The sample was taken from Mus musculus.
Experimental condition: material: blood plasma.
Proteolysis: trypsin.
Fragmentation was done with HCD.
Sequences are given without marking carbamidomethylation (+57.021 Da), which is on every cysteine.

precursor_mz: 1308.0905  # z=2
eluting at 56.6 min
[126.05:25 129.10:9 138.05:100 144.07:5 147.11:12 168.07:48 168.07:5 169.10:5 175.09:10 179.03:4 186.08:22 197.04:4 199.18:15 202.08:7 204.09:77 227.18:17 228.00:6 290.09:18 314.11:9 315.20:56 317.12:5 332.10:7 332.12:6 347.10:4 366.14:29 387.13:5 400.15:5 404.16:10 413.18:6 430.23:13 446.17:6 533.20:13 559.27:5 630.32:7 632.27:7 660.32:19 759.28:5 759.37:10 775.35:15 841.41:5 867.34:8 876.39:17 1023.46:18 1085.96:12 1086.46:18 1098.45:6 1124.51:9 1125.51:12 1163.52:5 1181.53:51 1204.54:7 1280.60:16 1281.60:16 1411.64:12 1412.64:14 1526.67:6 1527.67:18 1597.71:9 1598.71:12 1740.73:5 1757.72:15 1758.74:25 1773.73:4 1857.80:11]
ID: LLSNW(+15.99)EVCADMVGTFTDTEDPAK
Match confidence: 99%
Formula: C112H171N27O41S2
Calculated monoisotopic mass: 2614.1567 Da
Explained intensity: 51%
Protein match: Retinol-binding protein 4 (Rbp4, Q00724)
Residues: 81-103
Protein's organism: Mus musculus
Measured neutral mass: 2614.166 Da
Stretches of unproven order: S3-W5, P21-A22
Annotation:
  129.10 y(1)-H2O
  147.11 y(1)
  199.18 a(2)
  227.18 b(2)
  315.20 y(3)
  347.10 int(CAD)
  404.16 int(SNW(+15.99))
  430.23 y(4)
  446.17 int(NW(+15.99)E)
  533.20 int(SNW(+15.99)E)
  559.27 y(5)
  630.32 b(5)
  660.32 y(6)
  759.37 b(6)
  775.35 y(7)
  841.41 b(7)-NH3
  876.39 y(8)
  1023.46 y(9)
  1085.96 y(19)-NH3++
  1086.46 y(19)-NH3++ isotope
  1124.51 y(10)
  1125.51 y(10) isotope
  1163.52 y(11)-H2O
  1181.53 y(11)
  1204.54 b(10)
  1280.60 y(12)
  1281.60 y(12) isotope
  1411.64 y(13)
  1412.64 y(13) isotope
  1526.67 y(14)
  1597.71 y(15)
  1598.71 y(15) isotope
  1757.72 y(16)
  1758.74 y(16) isotope